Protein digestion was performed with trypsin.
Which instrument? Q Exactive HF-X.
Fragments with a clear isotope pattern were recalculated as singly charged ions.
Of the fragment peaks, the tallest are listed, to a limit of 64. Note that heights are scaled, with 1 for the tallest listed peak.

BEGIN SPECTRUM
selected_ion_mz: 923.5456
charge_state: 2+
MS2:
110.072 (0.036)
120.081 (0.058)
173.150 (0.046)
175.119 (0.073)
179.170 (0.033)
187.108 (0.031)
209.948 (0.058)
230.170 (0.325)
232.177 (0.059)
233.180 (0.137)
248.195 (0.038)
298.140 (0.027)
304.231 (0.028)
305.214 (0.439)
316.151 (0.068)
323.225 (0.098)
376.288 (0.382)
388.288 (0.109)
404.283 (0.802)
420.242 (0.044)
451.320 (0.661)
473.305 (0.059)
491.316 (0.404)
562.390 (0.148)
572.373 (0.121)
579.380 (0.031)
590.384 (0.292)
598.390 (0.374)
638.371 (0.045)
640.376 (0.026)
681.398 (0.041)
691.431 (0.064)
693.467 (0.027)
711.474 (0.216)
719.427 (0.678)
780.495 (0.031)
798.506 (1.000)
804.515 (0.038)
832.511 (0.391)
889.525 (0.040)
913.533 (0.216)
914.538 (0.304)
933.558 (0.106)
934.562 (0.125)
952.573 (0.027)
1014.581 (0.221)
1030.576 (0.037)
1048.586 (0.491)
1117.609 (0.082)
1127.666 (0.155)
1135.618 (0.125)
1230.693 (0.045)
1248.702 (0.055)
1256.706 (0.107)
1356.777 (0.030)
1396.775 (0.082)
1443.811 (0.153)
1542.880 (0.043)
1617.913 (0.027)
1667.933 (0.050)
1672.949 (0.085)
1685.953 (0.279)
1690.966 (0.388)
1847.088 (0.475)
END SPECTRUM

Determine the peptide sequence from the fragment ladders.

In neutral form, the 2+ precursor at m/z 923.5456 has a mass of 1845.077 Da.

From the C-terminus, the y series, with water plus one proton (19.018) as its origin:
y1 451.320: +432.302 = K(+304.21)
y2 598.390: +147.070 = F
y3 711.474: +113.084 = L/I
y4 798.506: +87.032 = S
y5 913.533: +115.027 = tentatively D
y6 1014.581: +101.048 = T
y7 1127.666: +113.085 = L/I
y8 1256.706: +129.040 = E
How far from the last y ion to MH+? 589.38 = residues not identified by this step

b series, N-terminal residue first, counted from a proton (1.007):
b1 404.283: +403.276 = V with the terminal +304.21
b2 491.316: +87.033 = S
b3 590.384: +99.068 = V
b4 719.427: +129.043 = E
b5 832.511: +113.084 = L/I
b6 933.558: +101.047 = T
b7 1048.586: +115.028 = tentatively D
b8 1135.618: +87.032 = S
b9 1248.702: +113.084 = L/I
Interval from the last b ion to the full peptide (MH+ less H2O): 579.37 = perhaps F + K(+304.21) (order unknown)

What the steps support is [TMTpro]-VSVELT[115.028 Da]SLFK[TMTpro]; they leave the rest open. L stands for leucine or isoleucine, which have the same mass.

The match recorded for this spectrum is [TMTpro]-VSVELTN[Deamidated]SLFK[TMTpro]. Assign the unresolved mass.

115.028 Da is N[Deamidated], whose residues add up to 115.027.
Its calculated mass is 1845.074 Da, and the precursor gives 1845.077.

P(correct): 0.99
Identified fragments:
* 451.320 = y1 +K[TMTpro]
* 598.390 = y2 +F
* 711.474 = y3 +L
* 798.506 = y4 +S
* 913.533 = y5 +N[Deamidated]
* 1014.581 = y6 +T
* 1127.666 = y7 +L
* 1256.706 = y8 +E
* 404.283 = b1 +[TMTpro]-V
* 491.316 = b2 +S
* 590.384 = b3 +V
* 719.427 = b4 +E
* 832.511 = b5 +L
* 933.558 = b6 +T
* 1048.586 = b7 +N[Deamidated]
* 1135.618 = b8 +S
* 1248.702 = b9 +L
* 693.467 = y3-18
* 780.495 = y4-18
* 473.305 = b2-18
* 572.373 = b3-18
* 1030.576 = b7-18
* 1117.609 = b8-18
* 1230.693 = b9-18
* 376.288 = a1
* 562.390 = a3
* 691.431 = a4
* 804.515 = a5
* 914.538 = precursor-18(2+)
* 187.108 = internal-SV
* 298.140 = internal-SVE-18
* 316.151 = internal-SVE
* 120.081 = immonium F
* 305.214 = whole tag
* 934.562 = b6+i